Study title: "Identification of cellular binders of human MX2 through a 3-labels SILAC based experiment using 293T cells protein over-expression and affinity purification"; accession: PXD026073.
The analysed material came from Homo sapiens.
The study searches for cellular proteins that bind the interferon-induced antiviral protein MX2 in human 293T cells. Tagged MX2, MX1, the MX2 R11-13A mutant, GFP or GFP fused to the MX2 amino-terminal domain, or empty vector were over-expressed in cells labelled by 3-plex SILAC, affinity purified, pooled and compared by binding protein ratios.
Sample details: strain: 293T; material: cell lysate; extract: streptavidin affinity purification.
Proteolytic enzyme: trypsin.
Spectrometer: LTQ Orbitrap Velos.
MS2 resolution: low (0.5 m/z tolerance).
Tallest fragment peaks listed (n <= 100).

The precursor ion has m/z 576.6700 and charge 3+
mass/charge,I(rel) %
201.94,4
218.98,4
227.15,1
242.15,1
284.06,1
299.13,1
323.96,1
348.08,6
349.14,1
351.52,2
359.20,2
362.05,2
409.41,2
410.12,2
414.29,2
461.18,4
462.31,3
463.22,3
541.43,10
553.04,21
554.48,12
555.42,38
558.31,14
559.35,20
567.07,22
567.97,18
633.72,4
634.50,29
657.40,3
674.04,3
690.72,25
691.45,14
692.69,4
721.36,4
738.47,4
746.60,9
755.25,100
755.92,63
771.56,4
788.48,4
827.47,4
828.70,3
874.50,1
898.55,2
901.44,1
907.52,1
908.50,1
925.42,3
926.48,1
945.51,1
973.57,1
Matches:
  AM[Oxidation]EIIQQAFINVAK[Label:2H(4)]K[Label:2H(4)] - near certain
Modified residues: oxidation on M2, a SILAC label on K14 and a SILAC label on K15 | Bonds covered: 6 of 14 | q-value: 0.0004 | From protein: Interferon-induced GTP-binding protein Mx2 (MX2, P20592) | Location: 523-537 | Taxon: Homo sapiens | Residues the ladder does not order: I5-Q7, F9-K15
Annotated peaks:
m/z 827.47: y7
m/z 898.55: y8
m/z 634.50: y11^2
m/z 690.72: y12^2
m/z 755.25: y13^2
m/z 553.04: y14^3
m/z 218.98: b2
m/z 348.08: b3
m/z 461.18: b4
m/z 746.60: y13-18^2